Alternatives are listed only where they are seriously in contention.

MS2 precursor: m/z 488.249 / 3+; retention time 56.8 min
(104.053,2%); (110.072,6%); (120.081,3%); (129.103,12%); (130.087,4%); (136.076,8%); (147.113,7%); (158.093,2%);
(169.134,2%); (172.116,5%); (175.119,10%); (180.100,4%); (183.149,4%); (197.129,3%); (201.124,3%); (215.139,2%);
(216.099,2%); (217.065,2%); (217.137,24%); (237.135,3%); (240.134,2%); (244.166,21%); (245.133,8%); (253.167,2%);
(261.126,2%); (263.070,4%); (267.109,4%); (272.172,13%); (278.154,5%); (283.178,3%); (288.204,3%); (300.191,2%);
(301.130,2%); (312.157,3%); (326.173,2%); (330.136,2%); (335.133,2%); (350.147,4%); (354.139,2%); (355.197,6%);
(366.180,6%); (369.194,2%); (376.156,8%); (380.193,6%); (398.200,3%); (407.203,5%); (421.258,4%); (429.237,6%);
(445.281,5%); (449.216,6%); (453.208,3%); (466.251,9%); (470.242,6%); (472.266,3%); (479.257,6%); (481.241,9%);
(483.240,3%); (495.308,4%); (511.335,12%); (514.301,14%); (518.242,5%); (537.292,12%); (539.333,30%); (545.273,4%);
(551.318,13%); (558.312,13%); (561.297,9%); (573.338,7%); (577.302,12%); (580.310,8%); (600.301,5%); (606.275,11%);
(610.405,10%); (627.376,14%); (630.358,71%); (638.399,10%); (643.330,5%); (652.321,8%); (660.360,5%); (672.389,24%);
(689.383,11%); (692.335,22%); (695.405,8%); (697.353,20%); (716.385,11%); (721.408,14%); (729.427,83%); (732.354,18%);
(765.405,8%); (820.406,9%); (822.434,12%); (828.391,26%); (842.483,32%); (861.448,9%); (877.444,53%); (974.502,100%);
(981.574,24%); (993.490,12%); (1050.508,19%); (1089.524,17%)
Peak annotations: y1 at 147.11, y2 at 278.15, y5 at 577.30, y6 at 692.34, y8 at 877.44, y9 at 974.50, y10 at 1089.52, y10^2+ at 545.27, y1-18 at 129.10, y1-17 at 130.09, y2-17 at 261.13, b8-64 at 822.43, int. PGK at 283.18, int. LM[Oxidation]D at 376.16, imm(M) at 104.05
Shortlist:
- ILM[Oxidation]DPGKDEGLMK [confident, 99%]
Chemical formula: C62H107N15O21S2 | Monoisotopic mass: 1461.7207 Da | Share of listed intensity explained: 24% | From protein: Calcium-binding protein TgpCaBP (TGRH88_074190, A0A7J6K452) | Residues: 180-192 | Protein's organism: Toxoplasma gondii | Order not shown by the fragments: I1-M3, G6-K7, E9-L11

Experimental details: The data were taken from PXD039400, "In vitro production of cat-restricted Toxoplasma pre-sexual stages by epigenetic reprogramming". The study covers Homo sapiens and Toxoplasma gondii RH. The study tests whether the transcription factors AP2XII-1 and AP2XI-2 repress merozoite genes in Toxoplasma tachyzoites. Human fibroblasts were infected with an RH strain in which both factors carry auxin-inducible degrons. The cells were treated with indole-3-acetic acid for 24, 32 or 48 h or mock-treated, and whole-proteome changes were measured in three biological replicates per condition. Recorded for this sample: strain: RH AP2XII-1 mAID / AP2XI-2 mAID; material: infected human foreskin fibroblast cells; genotype: AP2XII-1 and AP2XI-2 conditional double knockdown (auxin-inducible degron); treatment: indole-3-acetic acid (AP2 depletion); time: 48 h; medium: DMEM with 10% fetal bovine serum. Protease for the digest: trypsin. Instrument = Q Exactive HF.